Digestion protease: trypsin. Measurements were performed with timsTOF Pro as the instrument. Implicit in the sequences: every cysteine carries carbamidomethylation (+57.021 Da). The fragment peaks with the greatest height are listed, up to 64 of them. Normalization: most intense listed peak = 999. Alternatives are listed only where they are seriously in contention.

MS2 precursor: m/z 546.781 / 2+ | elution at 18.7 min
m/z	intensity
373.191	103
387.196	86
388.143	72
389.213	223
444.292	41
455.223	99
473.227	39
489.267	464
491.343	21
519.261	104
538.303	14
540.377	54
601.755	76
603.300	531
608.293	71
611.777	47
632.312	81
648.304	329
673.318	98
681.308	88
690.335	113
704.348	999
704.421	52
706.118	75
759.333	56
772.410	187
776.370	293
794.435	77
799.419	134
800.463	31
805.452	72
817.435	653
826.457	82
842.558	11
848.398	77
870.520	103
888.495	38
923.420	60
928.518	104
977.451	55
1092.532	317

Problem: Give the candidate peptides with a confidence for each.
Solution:
#1 FQLTNPASSK | 0.99

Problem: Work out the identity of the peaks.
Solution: b3 = 389.213, b4-NH3 = 473.227, y5 = 489.267, y6 = 603.300, y7 = 704.348, b7 = 772.410, y8-H2O = 799.419, y8 = 817.435

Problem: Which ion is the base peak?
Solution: The ion observed at m/z 704.348 is y7. It represents the last 7 residues (TNPASSK), charge 1+.

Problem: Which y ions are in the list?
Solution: y5, y6, y7 and y8.

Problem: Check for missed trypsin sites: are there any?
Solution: No, none.